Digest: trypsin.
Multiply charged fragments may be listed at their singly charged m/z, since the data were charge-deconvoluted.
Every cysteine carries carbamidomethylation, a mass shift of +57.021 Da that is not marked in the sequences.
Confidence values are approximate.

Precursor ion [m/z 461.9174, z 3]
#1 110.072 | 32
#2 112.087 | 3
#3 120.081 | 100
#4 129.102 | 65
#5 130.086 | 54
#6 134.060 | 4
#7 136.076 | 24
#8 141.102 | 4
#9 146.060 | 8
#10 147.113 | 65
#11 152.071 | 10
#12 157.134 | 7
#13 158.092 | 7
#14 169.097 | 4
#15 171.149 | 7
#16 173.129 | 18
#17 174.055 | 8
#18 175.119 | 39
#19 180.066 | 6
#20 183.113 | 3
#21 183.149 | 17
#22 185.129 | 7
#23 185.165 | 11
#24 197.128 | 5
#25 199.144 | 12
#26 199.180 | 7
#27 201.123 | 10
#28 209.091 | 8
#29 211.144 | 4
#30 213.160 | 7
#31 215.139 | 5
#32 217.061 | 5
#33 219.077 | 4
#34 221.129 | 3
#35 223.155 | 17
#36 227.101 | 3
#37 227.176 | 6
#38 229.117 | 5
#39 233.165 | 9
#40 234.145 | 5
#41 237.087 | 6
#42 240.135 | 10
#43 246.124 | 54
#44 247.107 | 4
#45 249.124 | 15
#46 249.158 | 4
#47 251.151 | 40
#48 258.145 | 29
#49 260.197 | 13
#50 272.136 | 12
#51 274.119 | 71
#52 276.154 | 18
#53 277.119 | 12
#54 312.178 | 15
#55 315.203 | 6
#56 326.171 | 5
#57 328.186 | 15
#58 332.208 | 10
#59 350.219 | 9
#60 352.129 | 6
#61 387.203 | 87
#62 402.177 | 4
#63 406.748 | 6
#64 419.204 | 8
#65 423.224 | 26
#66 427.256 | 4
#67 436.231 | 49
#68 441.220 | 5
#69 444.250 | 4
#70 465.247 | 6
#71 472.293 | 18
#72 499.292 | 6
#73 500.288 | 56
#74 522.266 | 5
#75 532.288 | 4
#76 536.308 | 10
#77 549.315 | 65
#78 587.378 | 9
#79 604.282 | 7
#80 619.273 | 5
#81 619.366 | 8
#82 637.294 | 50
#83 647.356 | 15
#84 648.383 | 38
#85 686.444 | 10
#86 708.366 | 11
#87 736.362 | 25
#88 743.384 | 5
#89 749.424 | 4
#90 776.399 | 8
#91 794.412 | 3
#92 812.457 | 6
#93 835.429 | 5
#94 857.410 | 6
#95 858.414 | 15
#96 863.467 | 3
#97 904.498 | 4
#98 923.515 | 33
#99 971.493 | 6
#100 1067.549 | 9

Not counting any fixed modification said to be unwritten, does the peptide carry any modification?
Negative.

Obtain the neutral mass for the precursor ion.
The m/z less the proton mass (1.00728), all multiplied by 3, is 1382.730 Da.

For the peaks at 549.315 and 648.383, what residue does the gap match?
The interval measures 99.068 and matches valine (V), residue mass 99.068.

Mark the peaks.
175.119,y1 +R
436.231,y3 +FN
549.315,y4 +L
648.383,y5 +V
251.151,b2 +HL
350.219,b3 +V
465.247,b4 +D
522.266,b5 +G
637.294,b6 +D
736.362,b7 +V
835.429,b8 +V
158.092,y1-NH3
272.136,y2-NH3
419.204,y3-NH3
532.288,y4-NH3
332.208,b3-H2O
223.155,a2
708.366,a7
328.186,internal-LVD
427.256,internal-DVVL
110.072,immonium H
112.087,immonium R-NH3
120.081,immonium F

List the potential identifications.
1) HLVDGDVVLFNR - 99%

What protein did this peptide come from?
DNA-directed RNA polymerase subunit (LOC118275698, A0A9R0DDX0, Spodoptera frugiperda), residues 455 to 466 (not unique: other genes encoding it, 3).